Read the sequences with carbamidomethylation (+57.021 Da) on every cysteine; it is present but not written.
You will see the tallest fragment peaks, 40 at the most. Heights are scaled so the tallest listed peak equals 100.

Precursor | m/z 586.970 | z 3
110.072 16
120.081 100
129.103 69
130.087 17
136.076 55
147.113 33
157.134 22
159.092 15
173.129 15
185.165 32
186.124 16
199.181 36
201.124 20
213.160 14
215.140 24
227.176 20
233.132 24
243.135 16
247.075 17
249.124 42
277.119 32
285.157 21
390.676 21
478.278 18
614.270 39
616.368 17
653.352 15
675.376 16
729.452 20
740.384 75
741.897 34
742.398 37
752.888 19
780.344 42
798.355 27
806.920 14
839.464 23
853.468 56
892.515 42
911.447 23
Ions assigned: 147.113 -> y1 +K, 839.464 -> y7, 741.897 -> y13^2+, 277.119 -> b2 +FE, 129.103 -> y1-H2O, 130.087 -> y1-NH3, 249.124 -> a2, 120.081 -> F immonium, 136.076 -> Y immonium, 742.398 -> y13^2+ isotope
Candidate peptides:
* FEIDETGKPVSVYFK, probability 0.60
Precursor neutral mass: 1757.888 Da

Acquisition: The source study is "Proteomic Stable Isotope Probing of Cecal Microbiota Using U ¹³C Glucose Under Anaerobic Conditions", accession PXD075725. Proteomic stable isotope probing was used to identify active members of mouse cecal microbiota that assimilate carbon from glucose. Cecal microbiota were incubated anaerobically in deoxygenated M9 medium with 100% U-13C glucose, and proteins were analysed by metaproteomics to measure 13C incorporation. Conditions of this sample: organism: mouse cecal microbiota; treatment: 100% U-13C glucose labelling; medium: deoxygenated M9 medium with 0.3 g/L sodium thioglycolate; setting: anaerobic incubation. Proteolysis: trypsin. Spectra from Orbitrap Fusion Lumos, fragmentation method HCD.